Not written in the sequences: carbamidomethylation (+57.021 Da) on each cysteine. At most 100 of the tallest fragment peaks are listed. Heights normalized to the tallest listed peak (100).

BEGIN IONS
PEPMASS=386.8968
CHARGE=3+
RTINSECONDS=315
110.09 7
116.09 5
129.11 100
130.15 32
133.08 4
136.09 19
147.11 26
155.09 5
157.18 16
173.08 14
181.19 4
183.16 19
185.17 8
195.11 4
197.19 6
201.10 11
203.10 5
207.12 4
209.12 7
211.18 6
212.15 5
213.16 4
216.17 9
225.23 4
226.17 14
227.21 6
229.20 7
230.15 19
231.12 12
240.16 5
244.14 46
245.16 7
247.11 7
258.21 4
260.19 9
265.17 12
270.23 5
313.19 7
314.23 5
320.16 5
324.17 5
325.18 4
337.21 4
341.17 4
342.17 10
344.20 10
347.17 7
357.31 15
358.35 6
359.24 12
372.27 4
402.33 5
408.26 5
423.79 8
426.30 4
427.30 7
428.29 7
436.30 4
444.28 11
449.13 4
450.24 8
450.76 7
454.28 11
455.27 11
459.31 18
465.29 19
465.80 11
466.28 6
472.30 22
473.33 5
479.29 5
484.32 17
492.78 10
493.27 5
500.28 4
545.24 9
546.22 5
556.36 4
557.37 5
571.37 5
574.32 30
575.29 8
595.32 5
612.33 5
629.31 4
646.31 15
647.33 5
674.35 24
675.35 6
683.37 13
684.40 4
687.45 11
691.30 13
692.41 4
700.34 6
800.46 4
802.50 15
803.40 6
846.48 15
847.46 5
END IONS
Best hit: KTEILDSKPK
Est. probability: 99%
Elemental formula: C51H91N13O17
Mass error: +2.6 ppm
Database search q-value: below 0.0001
Protein match: Uncharacterized protein (Nmar_1396, A9A3N0)
Taxon: Nitrosopumilus maritimus
Observed mass: 1157.669 Da
Order taken from the database: K1-T2
Assigned peaks: {"129.11": "y1-H2O", "147.11": "y1", "226.17": "y2-H2O", "230.15": "b2", "244.14": "y2", "341.17": "b3-H2O", "344.20": "y6 2+ or y9 3+", "359.24": "b3", "372.27": "y3", "444.28": "a4", "454.28": "b4-H2O", "459.31": "y4", "465.29": "y8 2+", "472.30": "b4", "473.33": "b4 13C", "574.32": "y5", "575.29": "y5 13C", "687.45": "y6", "700.34": "b6", "800.46": "y7"}

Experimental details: Sampled organism(s): Nitrosopumilus maritimus SCM1. Conditions of this sample: strain: SCM1; material: whole cells; medium: trace metal clean medium with 1 mM ammonia. Protease: trypsin. Run on Orbitrap Fusion. Fragment m/z values are accurate only to about 0.5.